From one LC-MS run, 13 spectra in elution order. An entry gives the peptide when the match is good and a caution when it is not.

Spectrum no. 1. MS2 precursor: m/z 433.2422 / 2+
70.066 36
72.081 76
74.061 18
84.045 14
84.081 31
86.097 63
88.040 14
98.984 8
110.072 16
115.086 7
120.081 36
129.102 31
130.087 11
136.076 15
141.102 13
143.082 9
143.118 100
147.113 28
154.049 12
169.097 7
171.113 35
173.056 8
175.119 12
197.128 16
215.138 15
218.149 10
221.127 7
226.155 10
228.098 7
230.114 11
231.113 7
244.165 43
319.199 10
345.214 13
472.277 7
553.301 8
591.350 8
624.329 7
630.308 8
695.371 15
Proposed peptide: AVAASFTAK, probable
Modifications: none | Calculated monoisotopic mass: 864.4705 Da | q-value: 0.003 | Residues whose order the peaks leave open: A1-V2, S5-F6
Matched peaks: 72.081 = Imm-V, 74.061 = Imm-T, 84.081 = Imm-K-17, 115.086 = internal-AA-28, 120.081 = Imm-F, 129.102 = y1-18, 130.087 = y1-17, 143.082 = internal-AA, 143.118 = a2, 147.113 = y1, 171.113 = b2, 218.149 = y2, 230.114 = internal-AAS, 319.199 = y3, 553.301 = y5, 624.329 = y6, 695.371 = y7

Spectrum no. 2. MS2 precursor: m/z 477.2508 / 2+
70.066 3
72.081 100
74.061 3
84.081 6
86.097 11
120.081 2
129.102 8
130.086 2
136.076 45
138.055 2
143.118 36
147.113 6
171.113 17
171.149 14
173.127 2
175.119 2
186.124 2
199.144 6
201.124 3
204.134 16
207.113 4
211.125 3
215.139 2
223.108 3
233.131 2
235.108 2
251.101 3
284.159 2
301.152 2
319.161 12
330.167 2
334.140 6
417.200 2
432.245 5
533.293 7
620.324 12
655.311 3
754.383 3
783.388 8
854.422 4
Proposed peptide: SLGYTIDGK, secure
Modifications: none | Calculated monoisotopic mass: 952.4866 Da | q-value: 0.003 | Residues whose order the peaks leave open: S1-L2, G3-Y4
Matched peaks: 74.061 = Imm-T, 84.081 = Imm-K-17, 86.097 = Imm-L/I, 129.102 = y1-18, 130.086 = y1-17, 136.076 = Imm-Y, 147.113 = y1, 173.127 = a2, 186.124 = y2-18, 201.124 = b2, 204.134 = y2, 301.152 = y3-18, 319.161 = y3, 330.167 = internal-TID, 432.245 = y4, 533.293 = y5

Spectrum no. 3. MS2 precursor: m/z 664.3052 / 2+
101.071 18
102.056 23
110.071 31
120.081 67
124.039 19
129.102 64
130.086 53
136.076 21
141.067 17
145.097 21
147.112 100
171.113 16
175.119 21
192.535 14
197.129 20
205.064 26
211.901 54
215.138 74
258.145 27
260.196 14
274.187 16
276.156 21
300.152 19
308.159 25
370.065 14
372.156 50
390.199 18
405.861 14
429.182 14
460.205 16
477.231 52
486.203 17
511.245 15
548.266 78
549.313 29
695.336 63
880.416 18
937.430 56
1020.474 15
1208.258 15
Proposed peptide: unknown

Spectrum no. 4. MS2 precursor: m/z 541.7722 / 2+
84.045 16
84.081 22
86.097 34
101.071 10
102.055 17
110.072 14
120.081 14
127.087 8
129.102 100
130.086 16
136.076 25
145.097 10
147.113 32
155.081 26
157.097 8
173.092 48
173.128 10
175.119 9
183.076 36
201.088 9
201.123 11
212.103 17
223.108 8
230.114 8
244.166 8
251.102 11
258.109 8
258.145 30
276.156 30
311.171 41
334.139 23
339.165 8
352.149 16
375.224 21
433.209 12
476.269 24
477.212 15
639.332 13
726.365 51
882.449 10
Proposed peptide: unidentified

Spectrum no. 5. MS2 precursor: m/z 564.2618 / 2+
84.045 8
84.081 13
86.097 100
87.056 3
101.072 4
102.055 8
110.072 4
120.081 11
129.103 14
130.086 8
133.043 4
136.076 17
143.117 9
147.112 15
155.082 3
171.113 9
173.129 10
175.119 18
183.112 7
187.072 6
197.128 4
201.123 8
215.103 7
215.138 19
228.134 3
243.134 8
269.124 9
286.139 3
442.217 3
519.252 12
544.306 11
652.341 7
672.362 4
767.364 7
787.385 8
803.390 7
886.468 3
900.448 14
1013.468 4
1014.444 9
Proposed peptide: LSC[+57.0215]DSNYIR, probable
Modifications: carbamidomethylation on C3 | Calculated monoisotopic mass: 1126.5077 Da | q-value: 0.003 | Residues whose order the peaks leave open: S5-I8
Matched peaks: 86.097 = Imm-L/I, 87.056 = Imm-N, 133.043 = Imm-C(cam), 136.076 = Imm-Y, 173.129 = a2, 175.119 = y1, 183.112 = b2-18, 201.123 = b2, 652.341 = y5, 767.364 = y6, 1014.444 = y8

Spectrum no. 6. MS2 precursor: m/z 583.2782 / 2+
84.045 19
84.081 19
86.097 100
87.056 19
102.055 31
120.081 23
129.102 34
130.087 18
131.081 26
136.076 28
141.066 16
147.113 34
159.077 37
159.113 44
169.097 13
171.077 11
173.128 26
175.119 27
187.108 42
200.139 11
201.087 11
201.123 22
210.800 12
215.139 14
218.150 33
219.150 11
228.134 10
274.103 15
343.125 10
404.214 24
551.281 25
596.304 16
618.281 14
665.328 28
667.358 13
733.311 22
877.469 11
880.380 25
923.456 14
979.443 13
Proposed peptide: SVVFDEAENR, probable
Modifications: none | Calculated monoisotopic mass: 1164.5411 Da | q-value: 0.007 | Residues whose order the peaks leave open: S1-V2, E6-N9
Matched peaks: 84.045 = Imm-E-18, 87.056 = Imm-N, 102.055 = Imm-E, 120.081 = Imm-F, 159.113 = a2, 169.097 = b2-18, 175.119 = y1, 187.108 = b2, 618.281 = y5, 733.311 = y6, 880.380 = y7, 979.443 = y8

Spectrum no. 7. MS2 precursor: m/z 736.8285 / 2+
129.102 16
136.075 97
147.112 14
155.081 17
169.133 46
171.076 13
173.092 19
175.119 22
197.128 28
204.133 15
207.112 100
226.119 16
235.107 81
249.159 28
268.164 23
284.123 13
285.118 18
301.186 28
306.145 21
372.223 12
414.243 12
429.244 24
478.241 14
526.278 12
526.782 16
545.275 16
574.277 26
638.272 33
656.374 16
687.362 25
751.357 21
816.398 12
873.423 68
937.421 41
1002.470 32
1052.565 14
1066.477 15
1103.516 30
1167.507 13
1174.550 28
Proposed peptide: unknown

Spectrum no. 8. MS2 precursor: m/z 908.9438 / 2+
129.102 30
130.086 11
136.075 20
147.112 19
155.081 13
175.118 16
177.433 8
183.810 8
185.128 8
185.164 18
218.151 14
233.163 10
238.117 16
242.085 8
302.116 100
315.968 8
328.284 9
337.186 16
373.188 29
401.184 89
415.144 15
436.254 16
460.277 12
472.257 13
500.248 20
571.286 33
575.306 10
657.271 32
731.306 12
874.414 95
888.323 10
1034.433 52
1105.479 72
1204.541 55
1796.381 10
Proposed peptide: VIPGM[+15.9949]VVAC[+57.0215]PSDDIEAK, secure
Modifications: oxidation on M5 and carbamidomethylation on C9 | Calculated monoisotopic mass: 1815.8747 Da | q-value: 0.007 | Residues whose order the peaks leave open: V1-V6, P10-D12, I14-E15
Matched peaks: 129.102 = y1-18, 130.086 = y1-17, 147.112 = y1, 185.164 = a2, 218.151 = y2, 302.116 = internal-PGM[+15.9949], 401.184 = internal-PGM[+15.9949]V, 415.144 = internal-PSDD, 460.277 = y4, 500.248 = internal-PGM[+15.9949]VV, 571.286 = internal-PGM[+15.9949]VVA, 575.306 = y5, 657.271 = internal-PSDDIE, 874.414 = y8, 1034.433 = y9, 1105.479 = y10, 1204.541 = y11

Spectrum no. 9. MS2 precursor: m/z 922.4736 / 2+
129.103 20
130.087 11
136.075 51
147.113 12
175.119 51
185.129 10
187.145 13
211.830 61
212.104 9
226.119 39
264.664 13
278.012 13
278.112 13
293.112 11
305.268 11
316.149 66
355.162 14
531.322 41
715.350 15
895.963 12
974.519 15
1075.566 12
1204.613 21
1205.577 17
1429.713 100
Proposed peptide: SDLVPQETTGGLDSVAVR, probable
Modifications: none | Calculated monoisotopic mass: 1842.9323 Da | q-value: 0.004 | Residues whose order the peaks leave open: S1-L3, P5-Q6, T9-D13, S14-V17
Matched peaks: 175.119 = y1, 226.119 = internal-PQ, 316.149 = b3, 355.162 = internal-PQE, 531.322 = y5, 974.519 = y10, 1075.566 = y11, 1204.613 = y12, 1429.713 = y14

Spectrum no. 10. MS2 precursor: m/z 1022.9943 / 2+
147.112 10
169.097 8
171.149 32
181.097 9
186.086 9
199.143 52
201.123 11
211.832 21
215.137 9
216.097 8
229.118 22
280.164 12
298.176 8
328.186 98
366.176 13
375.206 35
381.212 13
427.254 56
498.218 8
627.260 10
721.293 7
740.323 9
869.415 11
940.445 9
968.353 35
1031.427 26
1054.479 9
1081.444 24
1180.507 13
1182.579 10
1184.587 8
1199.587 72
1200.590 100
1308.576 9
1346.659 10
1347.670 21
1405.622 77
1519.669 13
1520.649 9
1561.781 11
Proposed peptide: unknown

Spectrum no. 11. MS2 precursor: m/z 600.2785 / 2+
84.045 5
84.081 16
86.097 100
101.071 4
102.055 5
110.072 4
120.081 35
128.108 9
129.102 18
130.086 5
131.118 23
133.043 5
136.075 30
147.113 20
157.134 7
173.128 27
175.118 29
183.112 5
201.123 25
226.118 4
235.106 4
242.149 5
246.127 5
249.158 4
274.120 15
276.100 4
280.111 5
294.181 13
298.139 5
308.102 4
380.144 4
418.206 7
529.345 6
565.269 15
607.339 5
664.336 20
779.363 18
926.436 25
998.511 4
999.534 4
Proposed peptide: LC[+57.0215]FDVFGADR, probable
Modifications: carbamidomethylation on C2 | Calculated monoisotopic mass: 1198.5441 Da | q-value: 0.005 | Residues whose order the peaks leave open: L1-C2, G7-D9
Matched peaks: 86.097 = Imm-L/I, 120.081 = Imm-F, 133.043 = Imm-C(cam), 175.118 = y1, 246.127 = a2, 274.120 = b2, 280.111 = internal-C[+57.0215]F-28, 308.102 = internal-C[+57.0215]F, 418.206 = y4, 565.269 = y5, 664.336 = y6, 779.363 = y7, 926.436 = y8

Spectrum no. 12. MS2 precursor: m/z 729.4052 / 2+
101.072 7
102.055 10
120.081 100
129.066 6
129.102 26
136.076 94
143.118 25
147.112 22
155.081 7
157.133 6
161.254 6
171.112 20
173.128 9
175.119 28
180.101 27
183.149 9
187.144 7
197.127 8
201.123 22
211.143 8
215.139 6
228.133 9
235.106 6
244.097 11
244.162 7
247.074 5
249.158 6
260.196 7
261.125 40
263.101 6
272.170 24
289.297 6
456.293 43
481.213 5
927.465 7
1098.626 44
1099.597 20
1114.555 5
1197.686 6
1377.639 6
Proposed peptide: no peptide assigned

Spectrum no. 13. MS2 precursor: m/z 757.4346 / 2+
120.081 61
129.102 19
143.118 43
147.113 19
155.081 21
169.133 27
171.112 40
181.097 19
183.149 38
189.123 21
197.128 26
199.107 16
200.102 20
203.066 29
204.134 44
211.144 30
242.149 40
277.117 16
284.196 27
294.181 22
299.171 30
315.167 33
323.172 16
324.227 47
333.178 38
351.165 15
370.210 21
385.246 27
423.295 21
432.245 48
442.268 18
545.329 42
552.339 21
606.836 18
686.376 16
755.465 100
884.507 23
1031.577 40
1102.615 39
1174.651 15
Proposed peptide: LGIQAFEPILVEGK, secure
Modifications: none | Calculated monoisotopic mass: 1512.8552 Da | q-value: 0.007 | Residues whose order the peaks leave open: L1-G2, P8-I9
Matched peaks: 120.081 = Imm-F, 129.102 = y1-18, 143.118 = a2, 147.113 = y1, 171.112 = b2, 183.149 = internal-PI-28, 200.102 = internal-QA, 204.134 = y2, 211.144 = internal-PI, 242.149 = internal-IQ, 277.117 = internal-FE, 284.196 = b3, 299.171 = internal-GIQ, 315.167 = y3-18, 324.227 = internal-PIL, 333.178 = y3, 370.210 = internal-GIQA, 423.295 = internal-PILV, 432.245 = y4, 545.329 = y5, 552.339 = internal-PILVE, 606.836 = y11-18^2, 755.465 = y7, 884.507 = y8, 1031.577 = y9, 1102.615 = y10

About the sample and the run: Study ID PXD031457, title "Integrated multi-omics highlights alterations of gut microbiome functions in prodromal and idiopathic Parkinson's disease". Recorded for this sample: organism: human gut metagenome; material: feces. The protease here was trypsin. Acquired on Q Exactive HF.